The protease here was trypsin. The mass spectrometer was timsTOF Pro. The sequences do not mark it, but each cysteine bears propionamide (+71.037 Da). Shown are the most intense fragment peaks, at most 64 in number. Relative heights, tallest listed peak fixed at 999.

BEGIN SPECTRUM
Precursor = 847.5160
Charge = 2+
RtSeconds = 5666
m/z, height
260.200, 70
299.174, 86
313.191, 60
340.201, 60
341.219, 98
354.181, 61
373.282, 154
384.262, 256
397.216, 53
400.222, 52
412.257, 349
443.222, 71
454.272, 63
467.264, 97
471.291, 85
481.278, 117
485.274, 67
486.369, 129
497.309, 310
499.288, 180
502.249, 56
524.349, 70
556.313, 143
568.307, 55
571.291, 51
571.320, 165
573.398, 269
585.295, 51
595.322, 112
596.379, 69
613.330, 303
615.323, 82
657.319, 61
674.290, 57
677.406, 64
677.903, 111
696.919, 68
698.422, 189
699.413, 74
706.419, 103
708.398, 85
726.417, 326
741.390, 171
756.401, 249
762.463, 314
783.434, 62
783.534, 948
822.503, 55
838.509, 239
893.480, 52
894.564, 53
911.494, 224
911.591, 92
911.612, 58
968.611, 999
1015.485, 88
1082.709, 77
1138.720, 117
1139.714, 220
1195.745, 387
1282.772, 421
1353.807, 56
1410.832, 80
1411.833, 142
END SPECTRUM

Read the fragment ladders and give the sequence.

A precursor at m/z 847.5160 with charge 2+ means a neutral mass of 1693.017 Da.

y ladder as read from the C-terminus, with water plus a proton (19.018) as the base:
y2 260.200: +241.182 = a gap that may be K + L/I (this step gives no order)
y3 373.282: +113.082 = L/I
y4 486.369: +113.087 = L/I
y5 573.398: +87.029 = S
y7 783.534: +210.136 = a gap that may be L/I + P (this step gives no order)
y8 911.591: +128.057 = Q
y9 968.611: +57.020 = G
y11 1138.720: +170.109 = a gap that may be A + V, or G + L/I (this step gives no order)
y12 1195.745: +57.025 = G
y13 1282.772: +87.027 = S
y14 1353.807: +71.035 = A
y15 1410.832: +57.025 = G
From the end of the y ladder to the whole peptide (MH+): 283.19 = an unassigned stretch

b series from the N-terminal end, starting value H+ (1.007):
b? 341.219: +340.212 = an unassigned stretch
b? 412.257: +71.038 = A
b? 499.288: +87.031 = S
b? 556.313: +57.025 = G
b? 613.330: +57.017 = G
b? 726.417: +113.087 = L/I
b? 783.434: +57.017 = G
b? 911.494: +128.060 = Q

Result: <283.19>GASGGLGQ<210.136>SLL<241.182>, incomplete where a mass is shown. Read L as L or I.

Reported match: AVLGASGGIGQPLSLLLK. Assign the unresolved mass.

283.19 Da is AVL, whose residues add up to 283.190.
210.136 Da is PL, whose residues add up to 210.137.
241.182 Da is LK, whose residues add up to 241.179.
The peptide's calculated mass is 1693.014 Da.

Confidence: 99%
Peaks accounted for: y2 (260.200), int. IGQ (299.174), b4 (341.219), y3 (373.282), a5 (384.262), b5 (412.257), a6 (471.291), b6-18 (481.278), y4 (486.369), b6 (499.288), int. PLSLL (524.349), b7 (556.313), y5 (573.398), b8-18 (595.322), b8 (613.330), y14(2+) (677.406), y15-18(2+) (696.919), a9 (698.422), b9-18 (708.398), b9 (726.417), y16(2+) (762.463), b10 (783.434), y7 (783.534), precursor-18(2+) (838.509), b11-18 (893.480), y8-17 (894.564), b11 (911.494), y8 (911.591), y9 (968.611), y11 (1138.720), y12 (1195.745), y13 (1282.772), y14 (1353.807), y15 (1410.832)